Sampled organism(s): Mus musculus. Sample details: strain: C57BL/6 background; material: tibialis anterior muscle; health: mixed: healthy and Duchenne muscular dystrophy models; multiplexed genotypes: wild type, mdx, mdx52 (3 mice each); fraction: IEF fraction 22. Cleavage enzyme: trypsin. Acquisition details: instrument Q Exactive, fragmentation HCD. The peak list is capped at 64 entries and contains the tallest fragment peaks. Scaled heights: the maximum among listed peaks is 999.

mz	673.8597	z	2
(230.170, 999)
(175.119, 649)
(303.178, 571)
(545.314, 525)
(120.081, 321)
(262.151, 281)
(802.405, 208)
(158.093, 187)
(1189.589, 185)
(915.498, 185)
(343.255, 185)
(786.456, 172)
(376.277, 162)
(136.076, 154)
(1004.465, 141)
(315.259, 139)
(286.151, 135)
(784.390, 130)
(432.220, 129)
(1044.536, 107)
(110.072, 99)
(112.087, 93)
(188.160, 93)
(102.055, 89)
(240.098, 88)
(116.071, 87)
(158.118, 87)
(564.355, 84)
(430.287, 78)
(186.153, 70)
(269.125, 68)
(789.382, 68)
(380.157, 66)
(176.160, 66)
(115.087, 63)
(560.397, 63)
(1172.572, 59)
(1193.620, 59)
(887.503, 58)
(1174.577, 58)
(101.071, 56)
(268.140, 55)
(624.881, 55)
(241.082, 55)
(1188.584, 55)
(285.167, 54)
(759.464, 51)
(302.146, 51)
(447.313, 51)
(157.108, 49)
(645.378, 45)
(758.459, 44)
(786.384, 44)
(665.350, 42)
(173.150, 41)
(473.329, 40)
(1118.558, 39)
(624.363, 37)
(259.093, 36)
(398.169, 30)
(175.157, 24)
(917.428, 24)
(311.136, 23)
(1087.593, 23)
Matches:
  (tmt)-LSDQLEEQR, probability 99%
Mods: a TMT 6/10/11-plex tag on the N-terminus
Elemental formula: C53[13C]4H96N15[15N]O21
Precursor mass error: +0.6 ppm
Matched intensity: 64%
Backbone bonds with an ion: 7 of 8
Protein match: Nesprin-1 (Syne1, Q6ZWR6)
Protein's organism: Mus musculus
Residues the ladder does not order: Q4-L5
Fragment assignments:
(230.170, 999) tag ion
(175.119, 649) y1
(303.178, 571) y2
(545.314, 525) b3
(120.081, 321) unknown
(262.151, 281) unknown
(802.405, 208) y6
(158.093, 187) y1-NH3
(1189.589, 185) unknown
(915.498, 185) b6
(343.255, 185) b1
(786.456, 172) b5
(376.277, 162) unknown
(136.076, 154) unknown
(1004.465, 141) y8
(315.259, 139) a1
(286.151, 135) y2-NH3
(784.390, 130) y6-H2O
(432.220, 129) y3
(1044.536, 107) b7
(110.072, 99) unknown
(112.087, 93) Imm-R-NH3
(188.160, 93) unknown
(102.055, 89) Imm-E
(240.098, 88) unknown
(116.071, 87) unknown
(158.118, 87) unknown
(564.355, 84) unknown
(430.287, 78) b2
(186.153, 70) unknown
(269.125, 68) unknown
(789.382, 68) unknown
(380.157, 66) unknown
(176.160, 66) unknown
(115.087, 63) unknown
(560.397, 63) unknown
(1172.572, 59) unknown
(1193.620, 59) unknown
(887.503, 58) a6
(1174.577, 58) unknown
(101.071, 56) Imm-Q
(268.140, 55) unknown
(624.881, 55) unknown
(241.082, 55) int. EE-H2O
(1188.584, 55) unknown
(285.167, 54) y2-H2O
(759.464, 51) unknown
(302.146, 51) unknown
(447.313, 51) unknown
(157.108, 49) y1-H2O
(645.378, 45) unknown
(758.459, 44) a5
(786.384, 44) unknown
(665.350, 42) parent-NH3(2+)
(173.150, 41) unknown
(473.329, 40) unknown
(1118.558, 39) unknown
(624.363, 37) unknown
(259.093, 36) int. EE
(398.169, 30) unknown
(175.157, 24) unknown
(917.428, 24) y7
(311.136, 23) unknown
(1087.593, 23) unknown